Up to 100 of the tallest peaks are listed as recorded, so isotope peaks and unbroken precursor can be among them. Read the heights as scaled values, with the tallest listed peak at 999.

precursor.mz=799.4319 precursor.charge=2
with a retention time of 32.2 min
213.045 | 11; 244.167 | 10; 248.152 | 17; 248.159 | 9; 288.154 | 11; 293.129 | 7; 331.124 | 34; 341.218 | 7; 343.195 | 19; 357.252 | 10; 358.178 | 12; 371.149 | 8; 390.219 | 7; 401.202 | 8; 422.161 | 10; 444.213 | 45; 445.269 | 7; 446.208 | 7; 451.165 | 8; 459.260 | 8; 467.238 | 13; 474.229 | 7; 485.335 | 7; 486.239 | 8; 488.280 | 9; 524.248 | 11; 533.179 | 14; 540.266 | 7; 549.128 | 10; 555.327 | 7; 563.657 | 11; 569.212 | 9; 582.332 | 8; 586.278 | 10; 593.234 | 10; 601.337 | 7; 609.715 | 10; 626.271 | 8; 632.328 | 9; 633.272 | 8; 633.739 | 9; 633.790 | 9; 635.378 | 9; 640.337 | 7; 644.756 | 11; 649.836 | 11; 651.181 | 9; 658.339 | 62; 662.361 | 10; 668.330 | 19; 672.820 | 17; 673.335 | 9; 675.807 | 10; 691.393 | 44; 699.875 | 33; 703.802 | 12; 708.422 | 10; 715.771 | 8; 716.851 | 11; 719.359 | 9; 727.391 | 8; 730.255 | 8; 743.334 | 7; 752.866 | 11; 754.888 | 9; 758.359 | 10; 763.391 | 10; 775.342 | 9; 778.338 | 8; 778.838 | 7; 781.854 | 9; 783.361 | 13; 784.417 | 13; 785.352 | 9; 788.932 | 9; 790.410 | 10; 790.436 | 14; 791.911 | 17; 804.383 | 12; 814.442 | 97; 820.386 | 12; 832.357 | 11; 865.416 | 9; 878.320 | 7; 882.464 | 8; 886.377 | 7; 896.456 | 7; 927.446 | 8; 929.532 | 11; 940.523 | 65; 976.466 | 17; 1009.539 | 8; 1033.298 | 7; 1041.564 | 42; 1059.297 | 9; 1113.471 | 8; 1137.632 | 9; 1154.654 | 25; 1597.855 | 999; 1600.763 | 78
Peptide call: TDNILNIRPPSETK
Confidence: strong, 90%
PTMs: none
Formula: C68H116N20O24
Precursor error: +1.3 ppm
Precursor neutral mass: 1596.849 Da
Stretches of unproven order: T1-D2, N6-I7, P9-E12, T13-K14
Peak annotations: 248.159 y2, 658.339 y6, 814.442 y7, 1041.564 y9, 1154.654 y10, 691.393 y12(2+), 331.124 b3, 444.213 b4, 784.417 b7, 940.523 b8, 640.337 y6-18, 1137.632 y10-17, 540.266 b5-17, 1597.855 precursor, 341.218 int. NIL

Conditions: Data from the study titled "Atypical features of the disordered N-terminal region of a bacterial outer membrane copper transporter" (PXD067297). Origin (species): Caulobacter vibrioides NA1000. Sample details: strain: NA1000; medium: PYE. The proteins underwent trypsin digestion. The spectra were recorded on timsTOF Pro.